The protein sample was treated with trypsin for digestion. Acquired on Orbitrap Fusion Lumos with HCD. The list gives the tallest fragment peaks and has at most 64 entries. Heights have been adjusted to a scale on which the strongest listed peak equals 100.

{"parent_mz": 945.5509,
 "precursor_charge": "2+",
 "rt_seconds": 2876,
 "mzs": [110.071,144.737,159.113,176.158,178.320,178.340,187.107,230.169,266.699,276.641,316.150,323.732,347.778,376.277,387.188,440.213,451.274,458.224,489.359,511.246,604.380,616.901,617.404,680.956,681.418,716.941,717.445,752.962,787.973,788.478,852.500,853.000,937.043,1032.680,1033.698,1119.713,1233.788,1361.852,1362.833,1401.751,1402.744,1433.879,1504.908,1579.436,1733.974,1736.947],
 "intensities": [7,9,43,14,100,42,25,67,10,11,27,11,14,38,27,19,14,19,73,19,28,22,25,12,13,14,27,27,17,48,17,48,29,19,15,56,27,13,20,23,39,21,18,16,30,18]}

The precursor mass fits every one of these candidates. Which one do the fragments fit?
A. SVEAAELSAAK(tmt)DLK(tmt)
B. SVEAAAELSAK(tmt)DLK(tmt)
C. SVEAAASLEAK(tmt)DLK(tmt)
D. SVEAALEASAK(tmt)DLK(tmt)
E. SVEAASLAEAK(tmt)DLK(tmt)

B (SVEAAAELSAK(tmt)DLK(tmt)). Match counts for b and y ions: 12 for A, 16 for B, 14 for C, 13 for D and 12 for E.

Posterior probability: 99%
Assigned peaks: a2+ 159.113; b2+ 187.107; tag ion 230.169; b3+ 316.150; y1+ 376.277; b4+ 387.188; b5-H2O+ 440.213; b5+ 458.224; y2+ 489.359; b6-H2O+ 511.246; y3+ 604.380; y7++ 616.901; y7++ iso1 617.404; y8++ 681.418; y9++ 716.941; y11++ 787.973; y12++ 852.500; precursor-NH3++ 937.043; y5+ 1032.680; y6+ 1119.713; y8+ 1361.852; b12+ 1401.751; b12+ iso1 1402.744